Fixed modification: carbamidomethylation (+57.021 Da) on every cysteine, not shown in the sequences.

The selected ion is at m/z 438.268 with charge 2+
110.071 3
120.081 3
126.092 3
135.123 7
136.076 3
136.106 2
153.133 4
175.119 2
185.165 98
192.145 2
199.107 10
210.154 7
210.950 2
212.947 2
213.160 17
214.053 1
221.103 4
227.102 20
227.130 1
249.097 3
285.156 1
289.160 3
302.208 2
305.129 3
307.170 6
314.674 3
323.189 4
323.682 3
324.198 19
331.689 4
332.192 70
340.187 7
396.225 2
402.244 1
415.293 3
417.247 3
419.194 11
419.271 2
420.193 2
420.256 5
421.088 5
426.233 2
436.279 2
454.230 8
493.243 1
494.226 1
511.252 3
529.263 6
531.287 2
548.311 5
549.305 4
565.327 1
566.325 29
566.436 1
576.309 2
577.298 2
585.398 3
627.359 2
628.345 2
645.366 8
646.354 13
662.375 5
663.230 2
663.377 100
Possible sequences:
1. VIPELNGK[+6.0201], probability 99%
Bonds covered: 5 of 7
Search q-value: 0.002
Fragment ions: 135.123 is y1-H2O, 136.106 is y1-NH3, 153.133 is y1, 185.165 is a2, 192.145 is y2-H2O, 199.107 is PE-CO internal, 210.154 is y2, 213.160 is b2, 227.102 is PE internal, 285.156 is LNG internal, 307.170 is y3-NH3, 323.189 is y6-H2O²⁺, 323.682 is y6-NH3²⁺, 324.198 is y3, 332.192 is y6²⁺, 340.187 is IPE internal, 419.271 is y4-H2O, 420.256 is y4-NH3, 454.230 is PELN internal, 511.252 is PELNG internal, 548.311 is y5-H2O, 566.325 is y5, 645.366 is y6-H2O, 646.354 is y6-NH3, 663.377 is y6

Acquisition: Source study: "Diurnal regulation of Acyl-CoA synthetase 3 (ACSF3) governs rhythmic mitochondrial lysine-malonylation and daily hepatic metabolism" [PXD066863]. Species: Mus musculus. Sample details: material: liver; genotype: Acsf3 knockdown (sh-Acsf3); time: 21 hour; extract: anti-malonyl-lysine antibody enrichment; spike-in: heavy SILAC liver reference mix. Digest: trypsin. Fragmentation: HCD; instrument: Orbitrap Exploris 480.